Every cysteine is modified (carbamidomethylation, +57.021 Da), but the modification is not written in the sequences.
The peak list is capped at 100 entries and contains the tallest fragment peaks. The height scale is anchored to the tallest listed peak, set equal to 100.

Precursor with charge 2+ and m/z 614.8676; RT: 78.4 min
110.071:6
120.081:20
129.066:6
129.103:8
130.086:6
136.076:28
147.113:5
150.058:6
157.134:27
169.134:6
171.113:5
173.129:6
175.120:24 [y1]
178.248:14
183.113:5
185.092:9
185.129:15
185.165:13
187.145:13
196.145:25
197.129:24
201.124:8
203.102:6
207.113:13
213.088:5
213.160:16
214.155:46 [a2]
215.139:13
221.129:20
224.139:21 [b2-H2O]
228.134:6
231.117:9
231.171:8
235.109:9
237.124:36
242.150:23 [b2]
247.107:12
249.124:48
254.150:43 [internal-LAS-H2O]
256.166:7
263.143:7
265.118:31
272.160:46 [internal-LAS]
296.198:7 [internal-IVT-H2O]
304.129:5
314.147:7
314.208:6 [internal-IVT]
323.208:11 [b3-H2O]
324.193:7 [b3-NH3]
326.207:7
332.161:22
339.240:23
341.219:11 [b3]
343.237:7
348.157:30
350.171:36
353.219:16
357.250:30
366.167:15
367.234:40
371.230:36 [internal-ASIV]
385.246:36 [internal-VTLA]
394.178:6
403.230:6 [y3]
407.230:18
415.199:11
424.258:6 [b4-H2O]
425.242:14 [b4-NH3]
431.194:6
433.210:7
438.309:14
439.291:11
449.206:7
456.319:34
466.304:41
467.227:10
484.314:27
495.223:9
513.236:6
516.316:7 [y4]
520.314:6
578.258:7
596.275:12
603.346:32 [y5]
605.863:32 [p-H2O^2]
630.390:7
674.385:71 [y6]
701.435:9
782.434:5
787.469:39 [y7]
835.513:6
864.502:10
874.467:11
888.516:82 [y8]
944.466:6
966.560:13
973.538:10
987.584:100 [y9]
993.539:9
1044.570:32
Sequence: QIVTLASIVER - 99%
PTMs: none
Monoisotopic mass: 1227.7187 Da
Precursor error: +1.6 ppm
Intensity explained: 39%
Cleavages seen: 8 of 10
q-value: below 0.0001
Precursor neutral mass: 1227.721 Da
Residues the ladder does not order: Q1-I2, V9-E10

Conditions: Species: Moorella thermoacetica ATCC 39073. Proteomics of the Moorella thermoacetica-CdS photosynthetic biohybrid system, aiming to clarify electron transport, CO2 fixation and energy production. Experimental condition: strain: ATCC 39073. Cleaved with trypsin. Acquisition: HCD on Orbitrap Fusion Lumos.